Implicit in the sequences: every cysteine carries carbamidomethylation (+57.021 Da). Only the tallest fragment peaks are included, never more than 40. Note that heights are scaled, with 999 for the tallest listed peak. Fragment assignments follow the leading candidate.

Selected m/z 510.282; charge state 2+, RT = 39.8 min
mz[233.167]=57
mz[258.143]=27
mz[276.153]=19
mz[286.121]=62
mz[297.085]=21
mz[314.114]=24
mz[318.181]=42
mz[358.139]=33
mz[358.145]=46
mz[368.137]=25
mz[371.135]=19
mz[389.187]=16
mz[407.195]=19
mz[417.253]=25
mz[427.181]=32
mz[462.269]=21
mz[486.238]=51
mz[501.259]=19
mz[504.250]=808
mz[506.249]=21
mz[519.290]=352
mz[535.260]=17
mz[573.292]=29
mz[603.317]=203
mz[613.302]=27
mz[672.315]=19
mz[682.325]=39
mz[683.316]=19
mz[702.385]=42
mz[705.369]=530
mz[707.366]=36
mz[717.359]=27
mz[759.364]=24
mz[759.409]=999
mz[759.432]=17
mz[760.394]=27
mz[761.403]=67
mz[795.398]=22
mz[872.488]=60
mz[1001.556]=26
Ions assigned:
mz,ion
276.153,y2 +EK
407.195,y3 +M
504.250,y4 +P
603.317,y5 +V
702.385,y6 +V
759.409,y7 +G
872.488,y8 +I
318.181,b3 +FIG
417.253,b4 +V
258.143,y2-H2O
389.187,y3-H2O
486.238,y4-H2O
233.167,a2
358.145,internal PME
Leading candidate: FIGVVPMEK
How sure: very high
Modified residues: none; Share of listed intensity explained: 61%; Bond coverage: 7 of 8; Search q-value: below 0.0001; Neutral mass: 1018.549 Da

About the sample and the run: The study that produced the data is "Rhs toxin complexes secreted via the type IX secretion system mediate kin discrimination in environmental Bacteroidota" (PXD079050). The sample is from Chryseobacterium nematophagum. Proteins were cut into peptides with trypsin. Measurements were performed with timsTOF HT as the instrument.